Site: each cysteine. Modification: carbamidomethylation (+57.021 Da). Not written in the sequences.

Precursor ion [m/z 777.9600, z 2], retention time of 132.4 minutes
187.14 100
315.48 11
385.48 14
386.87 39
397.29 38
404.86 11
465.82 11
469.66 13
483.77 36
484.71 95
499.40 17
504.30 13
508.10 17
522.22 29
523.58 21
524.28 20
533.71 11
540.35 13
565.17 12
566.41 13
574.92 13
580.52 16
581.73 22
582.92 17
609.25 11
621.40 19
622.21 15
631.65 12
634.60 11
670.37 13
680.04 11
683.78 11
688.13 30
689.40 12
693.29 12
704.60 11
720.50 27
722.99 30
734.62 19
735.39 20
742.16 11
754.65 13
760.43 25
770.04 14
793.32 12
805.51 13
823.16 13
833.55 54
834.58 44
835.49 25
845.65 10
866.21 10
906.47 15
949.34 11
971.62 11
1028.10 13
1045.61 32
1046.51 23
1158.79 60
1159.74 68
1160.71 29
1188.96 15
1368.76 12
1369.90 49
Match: VPDVLPVLPDLPLPA (very high, 99%)
PTMs: none | Molecular formula: C75H123N15O20 | Monoisotopic mass: 1553.9069 Da | Precursor error: -0.9 ppm | Explained intensity: 29% | From protein: Elongin-A (ELOA, Q14241) | Protein positions: 476-490 | Peptide ends: one end was not made by the enzyme
Marked peaks:
187.14: y2
397.29: y4
835.49: y8
524.28: b5
621.40: b6
720.50: b7
833.55: b8
1045.61: b10
1158.79: b11
1368.76: b13
805.51: a8
1046.51: b10 iso1

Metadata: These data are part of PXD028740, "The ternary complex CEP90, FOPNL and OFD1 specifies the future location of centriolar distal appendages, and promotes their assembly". Taxonomy: Homo sapiens. Conditions of this sample: strain: HEK293 Flp-In T-REx; material: centrosome-nucleus complexes; extract: streptavidin pull-down (BioID). Protease for the digest: trypsin. Spectra were recorded on Orbitrap Fusion using CID fragmentation. Fragment m/z values are accurate only to about 0.5.